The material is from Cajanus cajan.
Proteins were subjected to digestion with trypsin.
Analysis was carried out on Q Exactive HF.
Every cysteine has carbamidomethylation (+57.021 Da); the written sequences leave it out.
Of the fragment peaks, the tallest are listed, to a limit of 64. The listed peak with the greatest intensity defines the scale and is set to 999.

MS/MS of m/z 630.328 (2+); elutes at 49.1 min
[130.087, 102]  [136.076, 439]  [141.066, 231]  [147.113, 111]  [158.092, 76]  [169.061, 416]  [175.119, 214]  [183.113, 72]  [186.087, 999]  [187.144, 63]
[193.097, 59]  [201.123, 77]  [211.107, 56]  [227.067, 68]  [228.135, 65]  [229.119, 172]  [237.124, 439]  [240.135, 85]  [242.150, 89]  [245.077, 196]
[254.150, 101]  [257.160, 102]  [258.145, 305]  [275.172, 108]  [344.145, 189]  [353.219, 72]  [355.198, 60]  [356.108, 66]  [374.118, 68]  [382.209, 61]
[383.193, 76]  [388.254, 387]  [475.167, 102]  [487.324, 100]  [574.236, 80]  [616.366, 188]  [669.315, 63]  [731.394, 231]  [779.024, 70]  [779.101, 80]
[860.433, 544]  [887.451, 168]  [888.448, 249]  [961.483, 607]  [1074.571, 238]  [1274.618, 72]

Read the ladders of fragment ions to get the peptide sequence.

Neutral precursor mass: 1258.641 Da, from m/z 630.328 at charge 2+.

y series from the C-terminal end, starting value H2O + H+ (19.018):
y1 147.113: +128.095 = K
y2 275.172: +128.059 = Q
y3 388.254: +113.082 = L/I
y4 487.324: +99.070 = V
y5 616.366: +129.042 = E
y6 731.394: +115.028 = D
y7 860.433: +129.039 = E
y8 961.483: +101.050 = T
y9 1074.571: +113.088 = L/I
From the end of the y ladder to the whole peptide (MH+): 185.08 = maybe A + N, or G + Q; order not shown

That gives <185.08>LTEDEVLQK; these steps do not settle the rest. Leu and Ile weigh the same, so both are written L.

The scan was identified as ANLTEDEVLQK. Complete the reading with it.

185.08: AN, 185.080 by calculation
Calculated mass 1258.640 Da; observed 1258.641 Da.

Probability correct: 99%
Matched peaks: 130.087 = y1-NH3, 147.113 = y1, 158.092 = a2, 169.061 = b2-NH3, 186.087 = b2, 201.123 = int(EV-CO), 211.107 = int(EV-H2O), 227.067 = int(ED-H2O), 228.135 = int(NL), 229.119 = int(EV), 242.150 = int(LQ), 245.077 = int(ED), 257.160 = y2-H2O, 258.145 = y2-NH3, 275.172 = y2, 344.145 = int(DEV), 356.108 = int(EDE-H2O), 374.118 = int(EDE), 382.209 = b4-H2O, 383.193 = b4-NH3, 388.254 = y3, 475.167 = int(TEDE), 487.324 = y4, 616.366 = y5, 731.394 = y6, 860.433 = y7, 961.483 = y8, 1074.571 = y9